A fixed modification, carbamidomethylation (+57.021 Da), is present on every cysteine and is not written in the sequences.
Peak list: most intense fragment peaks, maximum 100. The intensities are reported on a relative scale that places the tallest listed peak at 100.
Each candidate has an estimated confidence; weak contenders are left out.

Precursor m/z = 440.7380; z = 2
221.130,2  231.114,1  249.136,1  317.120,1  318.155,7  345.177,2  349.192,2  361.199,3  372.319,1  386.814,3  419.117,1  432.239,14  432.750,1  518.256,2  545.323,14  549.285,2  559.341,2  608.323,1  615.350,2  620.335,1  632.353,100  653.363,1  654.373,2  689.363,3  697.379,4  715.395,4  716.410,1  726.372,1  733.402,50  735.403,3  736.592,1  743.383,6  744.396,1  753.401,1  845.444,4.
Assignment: FTSLAWR
Certainty: 0.99
Modified residues: none
Theoretical neutral mass: 879.4603 Da
Precursor mass error: +1.3 ppm
Precursor neutral mass: 879.461 Da
Order taken from the database: W6-R7
Peaks accounted for: 361.199 = y2; 432.239 = y3; 545.323 = y4; 632.353 = y5; 733.402 = y6; 715.395 = y6-18; 231.114 = b2-18; 221.130 = a2

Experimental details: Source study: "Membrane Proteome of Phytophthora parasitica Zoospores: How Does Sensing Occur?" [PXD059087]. Biological source: Phytophthora nicotianae. Conditions of this sample: material: zoospore flagella membrane fraction; time: zoospore stage; medium: V8 liquid medium, then 2% water agar for 7 days, zoospores released in water; extract: membrane-enriched (Mem-PER), SDS-PAGE gel band in-gel tryptic digest. The proteins were cleaved with trypsin. These spectra were measured on timsTOF Pro.